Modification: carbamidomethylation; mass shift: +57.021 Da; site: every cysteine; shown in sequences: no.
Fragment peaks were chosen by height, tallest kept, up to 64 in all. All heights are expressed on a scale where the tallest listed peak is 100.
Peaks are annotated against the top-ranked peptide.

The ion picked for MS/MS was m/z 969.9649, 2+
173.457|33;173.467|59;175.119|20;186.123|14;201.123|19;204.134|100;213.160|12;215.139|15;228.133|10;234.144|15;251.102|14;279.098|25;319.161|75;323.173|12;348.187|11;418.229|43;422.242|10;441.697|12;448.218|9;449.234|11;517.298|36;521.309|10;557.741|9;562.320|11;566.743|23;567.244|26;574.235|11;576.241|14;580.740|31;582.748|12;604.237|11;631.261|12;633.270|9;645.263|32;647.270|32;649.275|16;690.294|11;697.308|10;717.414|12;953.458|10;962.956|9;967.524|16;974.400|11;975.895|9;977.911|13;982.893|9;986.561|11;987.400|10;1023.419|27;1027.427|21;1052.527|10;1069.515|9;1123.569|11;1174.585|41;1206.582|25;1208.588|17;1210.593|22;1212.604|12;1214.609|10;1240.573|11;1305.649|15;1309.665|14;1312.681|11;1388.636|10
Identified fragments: y_2 +SK = 234.14, y_3 +N = 348.19, y_4 +T = 449.23, y_5 +L = 562.32, y_9 = 1069.52, y_11 +NG = 1240.57, b_2 +VL = 213.16
Peptide candidates:
- VLSDHFNGTQYDLTNSK [90%]
Modified residues: none
Share of listed intensity explained: 7%
Bond coverage: 7 of 16
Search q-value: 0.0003
Precursor neutral mass: 1937.915 Da
Residues the ladder does not order: V1-L2, S3-F6, N7-G8, T9-D12, S16-K17

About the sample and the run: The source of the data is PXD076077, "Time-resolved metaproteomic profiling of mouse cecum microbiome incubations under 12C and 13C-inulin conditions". Proteolytic enzyme: trypsin. Mass spectrometer: Orbitrap Fusion. Fragmentation method: HCD.